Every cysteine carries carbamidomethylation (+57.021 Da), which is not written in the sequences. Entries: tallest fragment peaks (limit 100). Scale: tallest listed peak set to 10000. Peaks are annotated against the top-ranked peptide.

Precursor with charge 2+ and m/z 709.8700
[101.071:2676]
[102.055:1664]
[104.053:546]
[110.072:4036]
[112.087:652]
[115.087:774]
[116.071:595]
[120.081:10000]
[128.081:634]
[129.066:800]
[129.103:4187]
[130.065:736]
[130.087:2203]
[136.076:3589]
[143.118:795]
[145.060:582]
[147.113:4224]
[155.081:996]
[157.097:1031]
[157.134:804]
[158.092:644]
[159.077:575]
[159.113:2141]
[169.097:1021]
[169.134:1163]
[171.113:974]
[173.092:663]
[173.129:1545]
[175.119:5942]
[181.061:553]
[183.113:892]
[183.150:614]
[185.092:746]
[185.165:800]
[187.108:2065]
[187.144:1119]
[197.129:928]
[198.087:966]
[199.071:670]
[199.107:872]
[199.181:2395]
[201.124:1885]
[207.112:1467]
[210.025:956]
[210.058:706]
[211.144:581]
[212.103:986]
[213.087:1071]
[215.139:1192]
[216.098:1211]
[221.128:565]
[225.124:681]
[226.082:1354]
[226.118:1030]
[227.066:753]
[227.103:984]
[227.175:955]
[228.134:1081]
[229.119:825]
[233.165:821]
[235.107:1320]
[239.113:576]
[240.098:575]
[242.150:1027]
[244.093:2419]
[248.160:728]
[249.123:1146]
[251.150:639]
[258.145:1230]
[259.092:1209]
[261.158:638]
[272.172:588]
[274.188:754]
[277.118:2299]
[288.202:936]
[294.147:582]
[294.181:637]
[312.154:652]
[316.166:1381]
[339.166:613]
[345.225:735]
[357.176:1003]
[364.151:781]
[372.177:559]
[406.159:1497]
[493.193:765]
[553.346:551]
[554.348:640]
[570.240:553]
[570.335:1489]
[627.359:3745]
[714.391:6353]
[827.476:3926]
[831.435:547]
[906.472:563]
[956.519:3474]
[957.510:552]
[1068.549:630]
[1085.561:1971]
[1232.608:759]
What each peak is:
Imm-F: 120.081
y7: 714.391
y1: 175.119
y8: 827.476
y6: 627.359
y9: 956.519
Imm-Q: 101.071
a2: 159.113
b2: 187.108
y10: 1085.561
Imm-E: 102.055
int FEE: 406.159
y5: 570.335
b3-H2O: 316.166
int LSG: 258.145
b2-H2O: 169.097
int SFE: 364.151
int SFEE: 493.193
y2: 274.188
y3: 345.225
Imm-R-NH3: 112.087
y1-NH3: 158.092
int EEL: 372.177
Suggested sequence: VSFEELSGPQAVR
Assignment confidence: 99%
Formula: C62H99N17O21
Theoretical neutral mass: 1417.7201 Da
Matched intensity: 40%
Bonds covered: 10 of 12
Protein match: Segment polarity protein dishevelled homolog mig-5 (mig-5, Q22227)
Residues: 277-289

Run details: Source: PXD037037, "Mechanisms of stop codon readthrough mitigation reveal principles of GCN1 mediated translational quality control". The study covers Caenorhabditis elegans and Homo sapiens. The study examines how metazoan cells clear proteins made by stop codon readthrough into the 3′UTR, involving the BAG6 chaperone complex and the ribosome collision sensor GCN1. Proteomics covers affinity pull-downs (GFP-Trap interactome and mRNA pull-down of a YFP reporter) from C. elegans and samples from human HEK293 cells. The enzyme used for digestion was trypsin. Acquisition details: instrument Q Exactive HF, fragmentation HCD.